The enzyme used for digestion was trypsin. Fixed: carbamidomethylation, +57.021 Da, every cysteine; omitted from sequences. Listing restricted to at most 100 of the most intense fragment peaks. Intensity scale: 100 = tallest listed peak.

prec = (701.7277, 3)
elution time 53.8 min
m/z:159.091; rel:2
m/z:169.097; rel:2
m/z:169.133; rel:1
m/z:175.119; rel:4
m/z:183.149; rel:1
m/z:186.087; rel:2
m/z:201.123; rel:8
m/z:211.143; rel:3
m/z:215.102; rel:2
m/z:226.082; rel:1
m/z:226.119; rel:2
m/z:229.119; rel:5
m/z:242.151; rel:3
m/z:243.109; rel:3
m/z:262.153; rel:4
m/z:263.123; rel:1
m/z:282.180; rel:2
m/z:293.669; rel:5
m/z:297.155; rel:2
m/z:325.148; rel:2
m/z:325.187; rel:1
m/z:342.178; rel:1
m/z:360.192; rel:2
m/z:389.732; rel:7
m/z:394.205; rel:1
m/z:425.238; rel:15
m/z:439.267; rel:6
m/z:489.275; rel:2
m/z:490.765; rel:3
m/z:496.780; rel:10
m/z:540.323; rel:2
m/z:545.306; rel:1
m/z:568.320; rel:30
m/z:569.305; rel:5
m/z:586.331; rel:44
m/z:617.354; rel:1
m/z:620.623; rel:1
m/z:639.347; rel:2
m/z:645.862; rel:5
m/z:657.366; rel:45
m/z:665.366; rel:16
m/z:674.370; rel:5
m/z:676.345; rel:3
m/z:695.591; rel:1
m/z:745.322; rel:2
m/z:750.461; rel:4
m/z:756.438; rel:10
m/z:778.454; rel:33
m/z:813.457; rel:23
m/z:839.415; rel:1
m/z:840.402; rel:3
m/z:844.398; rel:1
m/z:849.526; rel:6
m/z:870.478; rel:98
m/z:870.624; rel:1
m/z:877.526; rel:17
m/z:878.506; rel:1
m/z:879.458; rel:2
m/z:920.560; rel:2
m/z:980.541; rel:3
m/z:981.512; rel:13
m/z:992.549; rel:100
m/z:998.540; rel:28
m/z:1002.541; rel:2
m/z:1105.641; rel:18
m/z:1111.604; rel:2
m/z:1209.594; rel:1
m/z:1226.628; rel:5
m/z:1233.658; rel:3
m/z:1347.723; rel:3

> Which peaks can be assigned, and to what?
y1 = 175.119, y2 = 262.153, y5 = 489.275, y6 = 586.331, y6^2 = 293.669, y7 = 657.366, y8 = 756.438, y9 = 813.457, y10 = 870.478, y11 = 998.540, y12 = 1111.604, y13 = 1226.628, b6 = 568.320, b7 = 665.366, b8 = 778.454, b8^2 = 389.732, b9 = 877.526, b9^2 = 439.267, b10 = 992.549, b10^2 = 496.780, b11 = 1105.641, b12^2 = 617.354, b13^2 = 645.862, b14 = 1347.723, b14^2 = 674.370, y6-NH3 = 569.305, y7-H2O = 639.347, y11-H2O = 980.541, y11-NH3 = 981.512, y11-H2O^2 = 490.765, a6 = 540.323, a8 = 750.461, a9 = 849.526, int(AP) = 169.097, int(PL-CO) = 183.149, int(QG) = 186.087, int(DI-CO) = 201.123, int(PL) = 211.143, int(VD) = 215.102, int(GAP) = 226.119, int(DI) = 229.119, int(IQ) = 242.151, int(QGG) = 243.109, int(APL) = 282.180, int(APAG) = 297.155, int(VGAP) = 325.187, int(QGGV) = 342.178, int(PLVD) = 425.238

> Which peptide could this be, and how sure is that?
1) RPSVGAPLVDIQGGVAPAGVSR | 99%

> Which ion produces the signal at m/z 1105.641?
The annotation at m/z 1105.641 is b11, which stands for the first 11 residues (RPSVGAPLVDI), charge 1+.

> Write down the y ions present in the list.
y1, y2, y5, y6, y7, y8, y9, y10, y11, y12 and y13.

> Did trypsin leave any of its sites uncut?
There are none.

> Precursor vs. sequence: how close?
Using the theoretical m/z of 701.7272, one obtains an error of +0.8 ppm.